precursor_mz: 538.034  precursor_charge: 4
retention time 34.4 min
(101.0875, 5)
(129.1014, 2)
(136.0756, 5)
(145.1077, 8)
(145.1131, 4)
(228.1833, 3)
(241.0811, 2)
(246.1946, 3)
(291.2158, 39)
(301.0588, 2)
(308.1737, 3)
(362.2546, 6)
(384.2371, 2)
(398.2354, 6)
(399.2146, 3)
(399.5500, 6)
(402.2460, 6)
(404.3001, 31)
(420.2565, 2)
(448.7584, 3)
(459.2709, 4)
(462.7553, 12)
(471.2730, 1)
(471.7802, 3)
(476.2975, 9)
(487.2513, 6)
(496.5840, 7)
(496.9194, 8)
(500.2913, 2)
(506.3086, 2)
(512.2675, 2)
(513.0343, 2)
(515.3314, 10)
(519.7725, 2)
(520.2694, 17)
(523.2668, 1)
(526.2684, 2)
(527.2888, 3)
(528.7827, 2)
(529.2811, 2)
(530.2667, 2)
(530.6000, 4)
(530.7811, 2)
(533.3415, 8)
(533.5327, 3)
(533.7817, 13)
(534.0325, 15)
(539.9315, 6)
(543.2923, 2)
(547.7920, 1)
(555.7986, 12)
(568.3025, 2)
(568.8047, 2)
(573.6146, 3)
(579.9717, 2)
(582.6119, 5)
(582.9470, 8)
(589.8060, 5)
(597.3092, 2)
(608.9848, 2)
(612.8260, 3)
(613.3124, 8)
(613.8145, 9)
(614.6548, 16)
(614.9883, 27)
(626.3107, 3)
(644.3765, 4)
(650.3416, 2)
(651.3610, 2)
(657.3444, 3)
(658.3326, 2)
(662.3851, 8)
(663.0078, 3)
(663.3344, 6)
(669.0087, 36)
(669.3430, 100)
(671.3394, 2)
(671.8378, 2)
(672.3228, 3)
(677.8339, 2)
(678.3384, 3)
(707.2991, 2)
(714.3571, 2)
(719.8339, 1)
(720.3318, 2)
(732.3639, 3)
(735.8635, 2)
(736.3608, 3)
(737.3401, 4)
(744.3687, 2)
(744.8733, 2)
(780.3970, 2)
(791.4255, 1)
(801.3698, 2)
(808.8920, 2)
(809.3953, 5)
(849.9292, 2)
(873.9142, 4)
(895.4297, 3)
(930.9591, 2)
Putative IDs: {"[iTRAQ4plex]-YSQK[iTRAQ4plex]EDRYEEEIK[iTRAQ4plex]": "very strong, 99%"}
Bond coverage: 11 of 12
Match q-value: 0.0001
Protein's organism: Homo sapiens
Observed mass: 2148.107 Da
Residues whose order the peaks leave open: S2-Q3
Fragment assignments:
291.2158 → y(1)
404.3001 → y(2)
614.9883 → y(12)^3 13C
520.2694 → b(6)^2
614.6548 → y(12)^3
534.0325 → precursor-NH3^4 13C
533.7817 → precursor-NH3^4
555.7986 → y(7)^2
462.7553 → b(5)^2
515.3314 → y(3)-H2O
613.8145 → y(8)^2 13C
145.1077 → whole tag
613.3124 → y(8)^2
662.3851 → y(4)
533.3415 → y(3)
582.9470 → b(11)^3 13C
496.9194 → b(9)^3 13C
496.5840 → b(9)^3
398.2354 → b(4)^2
589.8060 → b(7)-NH3^2
582.6119 → b(11)^3
136.0756 → imm. Y
644.3765 → y(4)-H2O
399.2146 → b(7)^3
533.5327 → precursor-H2O^4
736.3608 → b(9)-NH3^2 13C
678.3384 → y(9)^2 13C
308.1737 → b(1)
735.8635 → b(9)-NH3^2
671.8378 → b(8)-NH3^2 13C
677.8339 → y(9)^2
744.8733 → b(9)^2 13C
671.3394 → b(8)-NH3^2
744.3687 → b(9)^2
808.8920 → b(10)^2
791.4255 → y(5)
523.2668 → b(3)

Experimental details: The biological material was derived from Homo sapiens. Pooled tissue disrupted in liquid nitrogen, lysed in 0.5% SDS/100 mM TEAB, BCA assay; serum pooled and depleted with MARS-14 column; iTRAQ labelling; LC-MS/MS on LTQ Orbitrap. Experimental condition: material: brain vessel tissue; groups in itraq mix: control and three intracranial aneurysm subgroups (pooled). Protease for the digest: trypsin. The mass spectrometer used was LTQ Orbitrap, with HCD as the fragmentation method.